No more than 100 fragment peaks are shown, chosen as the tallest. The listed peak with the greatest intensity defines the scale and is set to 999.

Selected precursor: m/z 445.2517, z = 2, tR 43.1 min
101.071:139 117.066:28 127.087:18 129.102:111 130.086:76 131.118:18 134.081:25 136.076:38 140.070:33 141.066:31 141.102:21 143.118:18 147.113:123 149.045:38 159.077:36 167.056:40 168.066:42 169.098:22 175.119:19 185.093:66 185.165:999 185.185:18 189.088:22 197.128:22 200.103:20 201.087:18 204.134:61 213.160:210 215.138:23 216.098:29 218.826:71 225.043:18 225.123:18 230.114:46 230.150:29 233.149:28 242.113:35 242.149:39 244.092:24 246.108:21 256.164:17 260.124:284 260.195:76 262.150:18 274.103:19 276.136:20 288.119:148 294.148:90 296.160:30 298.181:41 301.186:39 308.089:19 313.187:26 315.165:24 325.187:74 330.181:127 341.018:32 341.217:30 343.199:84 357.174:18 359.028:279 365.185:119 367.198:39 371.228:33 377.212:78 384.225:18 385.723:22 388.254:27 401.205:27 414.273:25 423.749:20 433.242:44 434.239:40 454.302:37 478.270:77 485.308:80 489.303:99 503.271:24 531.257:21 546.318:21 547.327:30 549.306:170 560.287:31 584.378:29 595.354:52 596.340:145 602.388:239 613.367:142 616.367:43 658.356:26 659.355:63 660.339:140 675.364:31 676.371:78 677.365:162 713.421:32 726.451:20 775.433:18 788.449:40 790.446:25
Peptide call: (cam)-TELTQIK
Match confidence: 70%
Other candidates: TE(cam)LTQIK, 15%
Positional isomers that this scan does not fully resolve.
Source protein: RNA-binding protein Raly (RALY, Q9UKM9) | Location: 192-198
Peaks accounted for (top candidate): 101.071: imm(Q), 129.102: y(1)-H2O, 130.086: y(1)-NH3, 147.113: y(1), 159.077: b(1), 260.124: a(2), 260.195: y(2), 288.119: b(2), 371.228: y(3)-NH3, 388.254: y(3), 401.205: b(3), 489.303: y(4), 584.378: y(5)-H2O, 602.388: y(5), 713.421: y(6)-H2O

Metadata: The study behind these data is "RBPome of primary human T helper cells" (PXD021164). The sample comes from Homo sapiens. The study maps RNA-binding proteins (the RBPome) of primary T helper cells by UV crosslinking followed by oligo-dT RNA interactome capture and orthogonal organic phase separation. This human RNA interactome capture subset compares UV-crosslinked with non-crosslinked CD4+ T cell blasts cultured under TH0 conditions from separate donors, plus one induced regulatory T cell sample. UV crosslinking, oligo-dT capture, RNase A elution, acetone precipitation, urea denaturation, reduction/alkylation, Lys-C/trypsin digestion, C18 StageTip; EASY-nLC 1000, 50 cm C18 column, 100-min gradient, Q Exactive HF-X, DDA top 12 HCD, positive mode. Experimental condition: material: CD4+ T helper cells (TH0 culture); treatment: UV crosslinking; extract: oligo-dT RNA interactome capture eluate, RNase treated. Proteolysis: trypsin. Fragmentation technique: HCD.